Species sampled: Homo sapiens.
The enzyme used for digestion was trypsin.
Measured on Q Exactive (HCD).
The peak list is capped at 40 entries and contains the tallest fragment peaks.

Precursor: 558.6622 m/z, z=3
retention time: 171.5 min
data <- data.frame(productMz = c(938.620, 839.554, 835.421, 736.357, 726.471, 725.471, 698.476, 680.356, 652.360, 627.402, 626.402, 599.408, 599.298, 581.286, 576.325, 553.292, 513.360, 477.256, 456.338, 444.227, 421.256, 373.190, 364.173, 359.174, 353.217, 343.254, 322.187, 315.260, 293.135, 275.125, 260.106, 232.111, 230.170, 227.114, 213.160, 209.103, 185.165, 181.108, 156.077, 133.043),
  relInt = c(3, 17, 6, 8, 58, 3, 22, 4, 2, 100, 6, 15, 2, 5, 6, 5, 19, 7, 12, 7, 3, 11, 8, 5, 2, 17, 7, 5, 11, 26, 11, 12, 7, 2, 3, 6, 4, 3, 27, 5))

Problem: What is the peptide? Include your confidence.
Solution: (tmt)-LLGNVLVC(cam)VLAHH - very strong

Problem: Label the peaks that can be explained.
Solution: 133.043 -> immonium C(cam); 156.077 -> y1; 181.108 -> AH-CO internal; 185.165 -> VL-CO internal; 209.103 -> AH internal; 213.160 -> VL internal; 230.170 -> cleaved tag; 232.111 -> VC(cam)-CO internal; 260.106 -> VC(cam) internal; 275.125 -> y2-H2O; 293.135 -> y2; 315.260 -> a1; 322.187 -> LAH internal; 343.254 -> b1; 359.174 -> VC(cam)V internal; 364.173 -> y3; 373.190 -> LVC(cam) internal; 421.256 -> VLAH internal; 444.227 -> C(cam)VLA internal; 456.338 -> b2; 477.256 -> y4; 513.360 -> b3; 576.325 -> y5; 599.408 -> a4; 627.402 -> b4; 698.476 -> a5; 726.471 -> b5; 736.357 -> y6; 835.421 -> y7; 839.554 -> b6; 938.620 -> b7

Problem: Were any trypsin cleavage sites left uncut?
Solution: No, none.

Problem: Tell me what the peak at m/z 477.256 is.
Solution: Assignment for m/z 477.256: y4, i.e. the last 4 residues (LAHH), charge 1+.

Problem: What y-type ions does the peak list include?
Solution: y1, y2, y3, y4, y5, y6 and y7.

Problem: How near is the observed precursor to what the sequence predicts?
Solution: The computed m/z is 558.6623; the error is therefore -0.1 ppm.